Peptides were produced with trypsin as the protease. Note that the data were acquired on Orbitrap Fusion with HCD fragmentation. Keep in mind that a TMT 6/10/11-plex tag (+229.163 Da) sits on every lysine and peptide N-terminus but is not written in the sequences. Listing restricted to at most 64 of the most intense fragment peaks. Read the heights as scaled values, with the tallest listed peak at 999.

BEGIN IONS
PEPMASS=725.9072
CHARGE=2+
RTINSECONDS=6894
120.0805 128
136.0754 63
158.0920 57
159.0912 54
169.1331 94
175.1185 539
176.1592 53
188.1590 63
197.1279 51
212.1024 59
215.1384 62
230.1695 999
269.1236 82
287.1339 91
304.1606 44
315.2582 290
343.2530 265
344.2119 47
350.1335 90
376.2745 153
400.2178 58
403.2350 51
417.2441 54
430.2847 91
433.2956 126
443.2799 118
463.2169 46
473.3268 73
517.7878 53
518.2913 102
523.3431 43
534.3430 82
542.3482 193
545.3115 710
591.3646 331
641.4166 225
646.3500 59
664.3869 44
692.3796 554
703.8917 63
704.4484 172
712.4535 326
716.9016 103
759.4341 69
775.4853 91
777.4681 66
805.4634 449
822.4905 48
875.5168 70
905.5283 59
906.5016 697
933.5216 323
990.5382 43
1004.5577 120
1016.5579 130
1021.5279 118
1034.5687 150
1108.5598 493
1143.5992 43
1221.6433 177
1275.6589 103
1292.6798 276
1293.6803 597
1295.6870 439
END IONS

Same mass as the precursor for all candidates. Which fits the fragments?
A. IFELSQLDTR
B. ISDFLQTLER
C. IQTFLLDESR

Answer: B, ISDFLQTLER. Tally of matched b and y ions: 3 for A, 16 for B and 3 for C.

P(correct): 99%
Explained peaks:
y(1): 175.1185
y(2): 304.1606
y(3): 417.2441
y(4): 518.2913
y(5): 646.3500
y(6): 759.4341
y(7): 906.5016
y(8): 1021.5279
y(9): 1108.5598
b(1): 343.2530
b(2): 430.2847
b(3): 545.3115
b(4): 692.3796
b(5): 805.4634
b(6): 933.5216
b(7): 1034.5687
y(1)-NH3: 158.0920
y(2)-NH3: 287.1339
y(3)-NH3: 400.2178
b(7)-H2O: 1016.5579
a(1): 315.2582
a(4): 664.3869
a(5): 777.4681
a(6): 905.5283
parent-H2O++: 716.9016
int. TL-H2O: 197.1279
int. TL: 215.1384
int. SDF: 350.1335
int. SDFL: 463.2169
imm F: 120.0805
whole tag: 230.1695